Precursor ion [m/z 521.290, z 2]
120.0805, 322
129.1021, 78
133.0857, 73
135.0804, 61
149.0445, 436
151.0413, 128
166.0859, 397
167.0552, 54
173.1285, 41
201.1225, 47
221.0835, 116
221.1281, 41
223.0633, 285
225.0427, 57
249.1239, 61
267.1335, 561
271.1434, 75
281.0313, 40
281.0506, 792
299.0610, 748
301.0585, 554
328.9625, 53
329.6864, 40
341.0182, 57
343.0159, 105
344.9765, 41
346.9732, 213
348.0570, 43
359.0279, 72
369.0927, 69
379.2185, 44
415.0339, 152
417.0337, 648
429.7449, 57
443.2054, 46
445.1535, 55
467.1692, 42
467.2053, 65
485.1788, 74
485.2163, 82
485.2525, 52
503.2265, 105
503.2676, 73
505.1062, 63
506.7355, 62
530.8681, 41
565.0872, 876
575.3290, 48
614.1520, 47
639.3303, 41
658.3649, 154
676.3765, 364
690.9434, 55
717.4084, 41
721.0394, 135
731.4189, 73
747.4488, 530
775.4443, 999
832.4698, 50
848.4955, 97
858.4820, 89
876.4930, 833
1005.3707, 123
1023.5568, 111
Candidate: RLFGTTVTF (prob. 95%)
PTMs: none | Formula: C49H76N12O13 | Intensity explained: 38% | Bond coverage: 4 of 8 | Protein: V-type proton ATPase subunit S1 (ATP6AP1, Q15904) | Observed mass: 1040.565 Da | Order taken from the database: R1-T5
Identified fragments:
b7	775.4443
b8	876.4930
y2	267.1335
a7	747.4488
y1	166.0859
b6	676.3765
F immonium	120.0805
b6-H2O	658.3649
a8	848.4955
b8-H2O	858.4820
y2-H2O	249.1239
b8-H2O^2	429.7449
b5	575.3290
b7-H2O^2	379.2185
b6-H2O^2	329.6864

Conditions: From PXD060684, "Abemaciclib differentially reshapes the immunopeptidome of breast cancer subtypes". The analysed material came from Homo sapiens. The sample: strain: CAMA-1; material: cell line; health: breast adenocarcinoma (HR+); treatment: abemaciclib. Take into account that no protease digestion was applied to these peptides. Source instrument: LTQ FT.